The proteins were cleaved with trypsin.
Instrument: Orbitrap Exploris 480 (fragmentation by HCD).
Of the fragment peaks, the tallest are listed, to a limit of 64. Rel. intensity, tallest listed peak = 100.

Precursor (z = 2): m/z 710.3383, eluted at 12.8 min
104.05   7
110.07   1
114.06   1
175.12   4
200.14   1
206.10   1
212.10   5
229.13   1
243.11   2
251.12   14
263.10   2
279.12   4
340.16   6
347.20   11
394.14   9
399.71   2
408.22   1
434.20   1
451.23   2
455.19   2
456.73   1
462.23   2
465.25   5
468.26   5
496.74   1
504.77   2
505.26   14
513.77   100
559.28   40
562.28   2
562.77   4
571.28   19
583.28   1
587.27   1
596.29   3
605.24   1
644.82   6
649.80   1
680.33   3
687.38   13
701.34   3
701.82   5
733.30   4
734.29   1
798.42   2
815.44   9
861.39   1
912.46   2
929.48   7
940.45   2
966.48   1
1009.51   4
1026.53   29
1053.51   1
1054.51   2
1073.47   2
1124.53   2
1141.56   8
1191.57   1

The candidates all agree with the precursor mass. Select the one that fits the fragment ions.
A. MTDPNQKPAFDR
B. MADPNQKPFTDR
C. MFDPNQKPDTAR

(C)
Matches among the b and y ions: 2 for A, 2 for B and 20 for C.

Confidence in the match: 0.99
Matched peaks: 104.05 is immonium M, 175.12 is y1, 212.10 is internal-PN, 229.13 is y2-NH3, 243.11 is internal-NQ, 251.12 is a2, 263.10 is internal-FD, 279.12 is b2, 340.16 is internal-PNQ, 347.20 is y3, 394.14 is b3, 399.71 is y7-NH3²⁺, 408.22 is y7²⁺, 455.19 is internal-DPNQ, 456.73 is y8-NH3²⁺, 462.23 is y4, 465.25 is y8²⁺, 468.26 is internal-PNQK, 504.77 is y9-H2O²⁺, 505.26 is y9-NH3²⁺, 513.77 is y9²⁺, 559.28 is y5, 562.28 is y10-H2O²⁺, 562.77 is y10-NH3²⁺, 571.28 is y10²⁺, 605.24 is b5, 644.82 is y11²⁺, 680.33 is internal-PNQKPD, 687.38 is y6, 701.82 is precursor-NH3²⁺, 733.30 is b6, 815.44 is y7, 861.39 is b7, 912.46 is y8-NH3, 929.48 is y8, 1009.51 is y9-NH3, 1026.53 is y9, 1073.47 is b9, 1124.53 is y10-NH3, 1141.56 is y10